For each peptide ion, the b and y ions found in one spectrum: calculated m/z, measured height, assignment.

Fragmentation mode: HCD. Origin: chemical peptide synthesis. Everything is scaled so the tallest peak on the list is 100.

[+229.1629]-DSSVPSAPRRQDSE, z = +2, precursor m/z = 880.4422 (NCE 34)
-----
148.06; 2 = y1
345.20; 19 = b1
432.23; 6 = b2
519.26; 19 = b3
571.78; 4 = y10++
618.33; 18 = b4
634.28; 5 = y5
641.86; 7 = b10++
705.89; 8 = b11++
708.35; 100 = y13++
763.40; 67 = b12++
802.41; 5 = b6
806.92; 9 = b13++
873.45; 7 = b7
1142.55; 9 = y10
1415.69; 6 = y13
-----

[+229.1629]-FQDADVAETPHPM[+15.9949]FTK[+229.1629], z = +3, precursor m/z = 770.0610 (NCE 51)
-----
376.28; 25 = y1
377.24; 20 = b1
477.32; 18 = y2
505.30; 14 = b2
620.32; 47 = b3
624.39; 13 = y3
691.36; 10 = b4
806.39; 100 = b5
905.46; 15 = b6
976.49; 8 = b7
1105.54; 3 = b8
-----

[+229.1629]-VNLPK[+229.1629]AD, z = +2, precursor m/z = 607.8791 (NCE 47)
-----
329.24; 45 = b1
443.28; 100 = b2
505.84; 5 = b5++
556.37; 27 = b3
562.34; 9 = y3
653.42; 2 = b4
659.39; 63 = y4
772.48; 6 = y5
886.52; 4 = y6
-----

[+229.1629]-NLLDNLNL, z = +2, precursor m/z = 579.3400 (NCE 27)
-----
132.10; 4 = y1
246.14; 36 = y2
344.21; 2 = b1
359.23; 2 = y3
457.30; 18 = b2
570.38; 42 = b3
685.41; 30 = b4
799.45; 100 = b5
912.54; 58 = b6
1026.58; 7 = b7
-----

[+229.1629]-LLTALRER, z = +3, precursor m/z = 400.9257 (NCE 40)
-----
175.12; 57 = y1
230.63; 3 = y3++
287.18; 3 = y4++
304.16; 23 = y2
322.70; 4 = y5++
343.25; 100 = b1
373.22; 8 = y6++
429.76; 16 = y7++
449.31; 3 = b6++
456.34; 56 = b2
557.39; 27 = b3
573.35; 3 = y4
628.42; 7 = b4
644.38; 6 = y5
741.51; 2 = b5
745.43; 10 = y6
858.52; 4 = y7
-----

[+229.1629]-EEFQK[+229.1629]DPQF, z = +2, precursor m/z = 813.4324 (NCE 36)
-----
359.21; 7 = b1
391.20; 3 = y3
488.26; 10 = b2
560.82; 5 = b5++
618.34; 100 = b6++
634.33; 1 = y8++
635.32; 7 = b3
666.86; 2 = b7++
730.89; 10 = b8++
763.38; 7 = b4
863.48; 4 = y5
991.54; 4 = y6
1120.64; 2 = b5
1138.61; 4 = y7
1235.67; 10 = b6
1267.65; 3 = y8
-----

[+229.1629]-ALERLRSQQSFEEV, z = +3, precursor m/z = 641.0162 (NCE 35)
-----
118.09; 73 = y1
247.13; 13 = y2
301.21; 13 = b1
350.22; 23 = b4++
376.17; 7 = y3
414.29; 17 = b2
484.81; 13 = b6++
528.33; 10 = b7++
543.33; 33 = b3
592.36; 30 = b8++
656.39; 20 = b9++
689.86; 23 = y11++
699.90; 33 = b10++
773.44; 33 = b11++
810.92; 10 = y13++
837.96; 100 = b12++
902.48; 43 = b13++
1222.61; 7 = y10
-----

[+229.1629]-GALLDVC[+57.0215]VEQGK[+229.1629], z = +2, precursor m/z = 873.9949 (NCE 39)
-----
287.19; 25 = b1
358.23; 69 = b2
376.28; 22 = y1
433.30; 41 = y2
471.31; 62 = b3
561.36; 32 = y3
584.40; 26 = b4
690.40; 23 = y4
699.42; 100 = b5
789.47; 12 = y5
798.49; 20 = b6
949.50; 17 = y6
958.52; 20 = b7
1048.57; 19 = y7
1057.59; 7 = b8
1163.59; 11 = y8
1186.63; 10 = b9
1276.68; 6 = y9
1314.69; 3 = b10
1371.71; 2 = b11
1389.76; 3 = y10
-----

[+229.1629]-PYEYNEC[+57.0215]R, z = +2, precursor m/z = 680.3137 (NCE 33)
-----
175.12; 28 = y1
327.22; 1 = b1
335.15; 100 = y2
464.19; 3 = y3
490.29; 11 = b2
578.24; 3 = y4
619.33; 31 = b3
741.30; 18 = y5
782.39; 11 = b4
870.34; 5 = y6
896.44; 12 = b5
1025.48; 30 = b6
1033.40; 5 = y7
1185.51; 9 = b7
-----

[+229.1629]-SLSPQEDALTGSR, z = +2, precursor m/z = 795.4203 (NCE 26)
-----
175.12; 18 = y1
317.20; 23 = b1
319.17; 5 = y3
420.22; 6 = y4
430.29; 33 = b2
517.32; 64 = b3
533.30; 4 = y5
537.26; 2 = y10++
604.34; 100 = y6
719.37; 15 = y7
742.43; 6 = b5
848.41; 4 = y8
871.47; 13 = b6
976.47; 2 = y9
986.50; 74 = b7
1057.54; 10 = b8
1073.52; 53 = y10
1160.55; 28 = y11
1170.62; 11 = b9
1273.64; 13 = y12
1328.69; 3 = b11
-----

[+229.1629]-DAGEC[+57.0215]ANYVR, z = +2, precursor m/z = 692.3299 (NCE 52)
-----
175.12; 100 = y1
274.19; 11 = y2
345.20; 57 = b1
416.23; 22 = b2
437.25; 4 = y3
473.26; 38 = b3
551.29; 2 = y4
602.30; 41 = b4
622.33; 3 = y5
762.33; 20 = b5
782.36; 2 = y6
833.37; 6 = b6
947.41; 5 = b7
1039.46; 3 = y9
-----

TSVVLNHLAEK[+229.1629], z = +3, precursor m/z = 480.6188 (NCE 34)
-----
189.09; 26 = b2
288.16; 6 = b3
376.28; 37 = y1
387.22; 3 = b4
413.75; 28 = y5++
470.77; 21 = y6++
505.32; 32 = y2
527.32; 22 = y7++
576.36; 100 = y3
576.85; 42 = y8++
626.38; 20 = y9++
669.90; 9 = y10++
689.44; 44 = y4
826.50; 10 = y5
940.54; 7 = y6
-----